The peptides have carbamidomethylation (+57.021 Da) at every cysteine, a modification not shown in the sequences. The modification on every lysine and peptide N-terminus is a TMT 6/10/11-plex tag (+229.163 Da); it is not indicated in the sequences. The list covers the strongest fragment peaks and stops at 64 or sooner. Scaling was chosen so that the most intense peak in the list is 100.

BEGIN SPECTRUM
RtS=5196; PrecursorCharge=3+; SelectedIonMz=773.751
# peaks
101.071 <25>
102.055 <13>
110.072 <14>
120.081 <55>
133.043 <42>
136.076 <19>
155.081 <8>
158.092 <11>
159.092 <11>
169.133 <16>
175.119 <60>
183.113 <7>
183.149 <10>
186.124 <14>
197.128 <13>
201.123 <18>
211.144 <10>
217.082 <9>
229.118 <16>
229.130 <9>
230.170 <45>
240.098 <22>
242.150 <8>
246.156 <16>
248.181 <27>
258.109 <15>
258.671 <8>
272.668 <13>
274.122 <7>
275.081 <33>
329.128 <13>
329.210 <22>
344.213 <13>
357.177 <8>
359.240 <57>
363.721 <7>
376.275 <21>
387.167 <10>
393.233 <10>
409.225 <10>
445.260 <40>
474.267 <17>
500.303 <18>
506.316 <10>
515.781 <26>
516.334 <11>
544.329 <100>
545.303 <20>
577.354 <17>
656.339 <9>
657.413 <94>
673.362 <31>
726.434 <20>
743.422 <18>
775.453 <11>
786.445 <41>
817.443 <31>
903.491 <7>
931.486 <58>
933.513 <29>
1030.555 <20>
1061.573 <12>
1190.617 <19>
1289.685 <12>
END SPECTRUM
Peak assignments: y1 at 175.12, y2 at 246.16, y3 at 359.24, y4 at 474.27, y5 at 545.30, y6 at 673.36, y7 at 786.45, y8 at 933.51, y9 at 1061.57, y10 at 1190.62, y11 at 1289.69, b1 at 344.21, b2 at 445.26, b3 at 544.33, b4 at 657.41, b5 at 817.44, b6 at 931.49, b7 at 1030.56, y1-NH3 at 158.09, y2-NH3 at 229.13, y6-NH3 at 656.34, a3 at 516.33, a6 at 903.49, internal TV-H2O at 183.11, internal TV at 201.12, internal VE at 229.12, internal EQ-H2O at 240.10, internal LQ at 242.15, internal EQ at 258.11, internal LC at 274.12, internal CN at 275.08, internal VEQ at 357.18, imm(Q) at 101.07, imm(E) at 102.06, imm(F) at 120.08, imm(C(cam)) at 133.04, tag ion at 230.17
Match: NTVLCNVVEQFLQADLAR [very high, 99%]
PTMs: only the fixed ones
Elemental formula: C98[13C]4H168N27[15N]O31S
Cleavages seen: 17 of 17
Residues the ladder does not order: none

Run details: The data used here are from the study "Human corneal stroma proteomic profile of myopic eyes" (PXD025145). In terms of species, the sample is from Homo sapiens. Experimental condition: run type: fraction series; material: corneal stroma tissue (surgical lenticule); clinical group: myopia; tmt channels: low myopia (3 pools) and high myopia (3 pools); fraction: fraction 14. Enzyme used for proteolysis: trypsin. Spectra from Q Exactive, fragmentation method HCD.